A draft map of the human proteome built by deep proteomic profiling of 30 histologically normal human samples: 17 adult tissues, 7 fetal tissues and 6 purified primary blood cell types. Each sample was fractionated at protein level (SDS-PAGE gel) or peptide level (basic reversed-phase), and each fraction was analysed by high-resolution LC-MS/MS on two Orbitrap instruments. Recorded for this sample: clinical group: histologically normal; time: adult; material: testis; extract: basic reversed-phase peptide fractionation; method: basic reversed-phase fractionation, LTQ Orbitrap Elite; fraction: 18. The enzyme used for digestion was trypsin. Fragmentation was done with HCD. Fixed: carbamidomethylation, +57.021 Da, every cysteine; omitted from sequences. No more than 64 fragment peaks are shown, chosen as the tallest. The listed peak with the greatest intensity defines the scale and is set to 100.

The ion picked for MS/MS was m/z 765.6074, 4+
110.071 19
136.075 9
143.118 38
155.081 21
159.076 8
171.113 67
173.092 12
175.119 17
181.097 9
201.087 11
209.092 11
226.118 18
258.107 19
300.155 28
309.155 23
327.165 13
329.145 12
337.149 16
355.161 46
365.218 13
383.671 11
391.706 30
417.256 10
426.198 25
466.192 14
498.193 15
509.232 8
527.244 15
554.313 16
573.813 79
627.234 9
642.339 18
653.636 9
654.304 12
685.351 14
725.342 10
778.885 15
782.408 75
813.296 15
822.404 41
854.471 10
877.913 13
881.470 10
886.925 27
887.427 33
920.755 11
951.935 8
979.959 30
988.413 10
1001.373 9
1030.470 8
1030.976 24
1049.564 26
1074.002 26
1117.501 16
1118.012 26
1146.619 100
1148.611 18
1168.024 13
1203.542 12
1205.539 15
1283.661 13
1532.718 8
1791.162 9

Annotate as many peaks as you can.
- 175.119: y1+ +R
- 417.256: y3+ +NK
- 554.313: y4+ +H
- 685.351: y5+ +M
- 782.408: y6+ +P
- 391.706: y6++
- 881.470: y7+ +V
- 1049.564: y9+ +PA
- 1146.619: y10+ +P
- 573.813: y10++
- 1283.661: y11+ +H
- 642.339: y11++
- 778.885: y14++ +GSE
- 822.404: y15++ +S
- 886.925: y16++ +E
- 979.959: y18++ +GE
- 653.636: y18+++
- 1030.470: y19++ +T
- 1074.002: y20++ +S
- 1117.501: y21++ +S
- 1168.024: y22++ +T
- 1203.542: y23++ +A
- 920.755: y27+++
- 171.113: b2+ +VA
- 300.155: b3+ +E
- 654.304: b7+
- 725.342: b8+ +A
- 877.913: y16-H2O++
- 143.118: a2+
- 155.081: int PG
- 159.076: int TG
- 173.092: int AT
- 201.087: int AE
- 226.118: int PGA
- 258.107: int GAE
- 329.145: int GAEA
- 355.161: int AEPG
- 365.218: int PPAV
- 426.198: int PGAEA
- 527.244: int PGAEAT
- 110.071: Imm-H
- 887.427: y16++ M+1
- 1118.012: y21++ M+1

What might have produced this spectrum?
VAEPGAEATSSTGEESGSEHPPAVPMHNKR (high, 99%)